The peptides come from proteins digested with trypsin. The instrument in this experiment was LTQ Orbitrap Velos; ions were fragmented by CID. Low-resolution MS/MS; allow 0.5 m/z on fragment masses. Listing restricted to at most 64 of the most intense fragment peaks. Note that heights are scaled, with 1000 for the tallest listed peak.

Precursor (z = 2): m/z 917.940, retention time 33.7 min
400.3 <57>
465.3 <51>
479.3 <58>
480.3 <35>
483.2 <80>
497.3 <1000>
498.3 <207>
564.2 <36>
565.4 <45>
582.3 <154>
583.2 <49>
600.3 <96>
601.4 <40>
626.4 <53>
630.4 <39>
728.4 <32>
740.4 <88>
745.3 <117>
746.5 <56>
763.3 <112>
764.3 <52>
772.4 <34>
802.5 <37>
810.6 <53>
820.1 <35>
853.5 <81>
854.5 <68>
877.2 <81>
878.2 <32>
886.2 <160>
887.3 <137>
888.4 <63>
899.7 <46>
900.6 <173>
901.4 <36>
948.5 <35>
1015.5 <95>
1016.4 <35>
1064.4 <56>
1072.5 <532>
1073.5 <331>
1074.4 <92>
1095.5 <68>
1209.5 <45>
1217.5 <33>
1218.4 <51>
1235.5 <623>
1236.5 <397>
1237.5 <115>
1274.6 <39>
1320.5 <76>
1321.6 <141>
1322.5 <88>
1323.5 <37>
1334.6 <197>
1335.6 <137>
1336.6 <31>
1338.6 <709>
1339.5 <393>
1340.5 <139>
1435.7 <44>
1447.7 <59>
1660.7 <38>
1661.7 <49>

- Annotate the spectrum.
  400.3 [y_4]; 479.3 [y_5-H2O]; 483.2 [b_5-H2O]; 497.3 [y_5]; 498.3 [y_5 iso1]; 582.3 [b_6-H2O]; 600.3 [b_6]; 601.4 [b_6 iso1]; 626.4 [y_6]; 740.4 [y_7]; 745.3 [b_7-H2O]; 763.3 [b_7]; 764.3 [b_7 iso1]; 802.5 [b_8-H2O]; 810.6 [y_15(2+)]; 948.5 [b_9]; 1015.5 [y_9]; 1016.4 [y_9 iso1]; 1072.5 [y_10]; 1073.5 [y_10 iso1]; 1095.5 [b_10]; 1209.5 [b_11]; 1217.5 [y_11-H2O]; 1218.4 [y_11-NH3]; 1235.5 [y_11]; 1236.5 [y_11 iso1]; 1320.5 [b_12-H2O]; 1321.6 [b_12-NH3]; 1322.5 [b_12-NH3 iso1]; 1334.6 [y_12]; 1335.6 [y_12 iso1]; 1338.6 [b_12]; 1339.5 [b_12 iso1]; 1435.7 [b_13]; 1447.7 [y_13]; 1660.7 [b_16]; 1661.7 [b_16 iso1]

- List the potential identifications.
    SQATLVYGQM[+15.9949]NEPPGAR, probability 99%

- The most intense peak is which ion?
  m/z 497.3 is identified as y_5, representing the last 5 residues (PPGAR), charge 1+.

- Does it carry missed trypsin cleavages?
  None were missed.

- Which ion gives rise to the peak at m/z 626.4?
  It is y_6 at m/z 626.4: the last 6 residues (EPPGAR), charge 1+.